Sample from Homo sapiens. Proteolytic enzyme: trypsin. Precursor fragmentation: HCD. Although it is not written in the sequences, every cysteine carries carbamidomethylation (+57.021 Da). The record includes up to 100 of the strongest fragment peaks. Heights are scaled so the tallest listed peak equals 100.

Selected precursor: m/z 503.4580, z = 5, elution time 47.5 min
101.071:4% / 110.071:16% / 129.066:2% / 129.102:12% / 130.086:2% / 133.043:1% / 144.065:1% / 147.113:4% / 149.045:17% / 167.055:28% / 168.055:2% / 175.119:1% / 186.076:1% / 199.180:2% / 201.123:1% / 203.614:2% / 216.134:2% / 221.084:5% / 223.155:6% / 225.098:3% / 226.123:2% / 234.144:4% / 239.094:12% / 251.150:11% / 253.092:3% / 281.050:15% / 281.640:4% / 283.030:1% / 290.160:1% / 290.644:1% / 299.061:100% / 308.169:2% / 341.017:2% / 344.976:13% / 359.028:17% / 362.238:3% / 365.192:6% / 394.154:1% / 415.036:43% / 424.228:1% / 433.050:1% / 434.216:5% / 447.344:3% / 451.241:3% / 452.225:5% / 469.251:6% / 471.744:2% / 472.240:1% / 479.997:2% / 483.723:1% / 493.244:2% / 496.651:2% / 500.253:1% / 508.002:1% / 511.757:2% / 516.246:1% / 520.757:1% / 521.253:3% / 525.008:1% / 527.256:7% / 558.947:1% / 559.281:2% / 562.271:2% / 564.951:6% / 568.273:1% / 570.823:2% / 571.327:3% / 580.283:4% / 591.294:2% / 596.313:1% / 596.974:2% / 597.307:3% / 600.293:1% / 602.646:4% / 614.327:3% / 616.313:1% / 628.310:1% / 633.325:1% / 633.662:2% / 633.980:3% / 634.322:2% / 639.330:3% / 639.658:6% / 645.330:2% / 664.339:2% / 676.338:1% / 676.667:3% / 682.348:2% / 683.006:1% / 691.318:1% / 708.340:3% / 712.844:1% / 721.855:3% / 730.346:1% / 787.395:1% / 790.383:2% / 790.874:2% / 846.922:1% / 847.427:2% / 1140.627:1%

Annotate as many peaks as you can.
y1 +K 147.113
y2 +S 234.144
y3 +K 362.238
y5 +HD 614.327
y8++ +GRD 471.744
y10++ +QE 600.293
y11++ +K 664.339
y12++ +N(+0.98) 721.855
y13++ +H 790.383
y13+++ 527.256
y14++ +L 846.922
y14+++ 564.951
y15+++ +L 602.646
y16+++ +Q 645.330
b2 +HL 251.150
b3 +G 308.169
b4 +G 365.192
b5 +S 452.225
b6 +Q 580.283
b6++ 290.644
b7 +Q 708.340
b17+++ 633.980
y1-H2O 129.102
y1-NH3 130.086
y2-H2O 216.134
y5-H2O 596.313
y12-H2O++ 712.844
b3-H2O 290.160
b5-H2O 434.216
b6-H2O 562.271
b6-H2O++ 281.640
b7-NH3 691.318
a2 223.155
a5 424.228
immonium Q 101.071
immonium H 110.071
y14++ 13C 847.427

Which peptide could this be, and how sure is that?
  HLGGSQQLLHN(+0.98)KQEGRDHDKSK, confident, 98%

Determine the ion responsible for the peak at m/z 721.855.
The ion y12++ gives the peak at m/z 721.855; it corresponds to the last 12 residues (NKQEGRDHDKSK), charge 2+.

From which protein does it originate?
Semenogelin-1 (SEMG1, P04279), residues 99 to 120.

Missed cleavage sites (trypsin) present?
3 altogether: after K12, R16 and K20.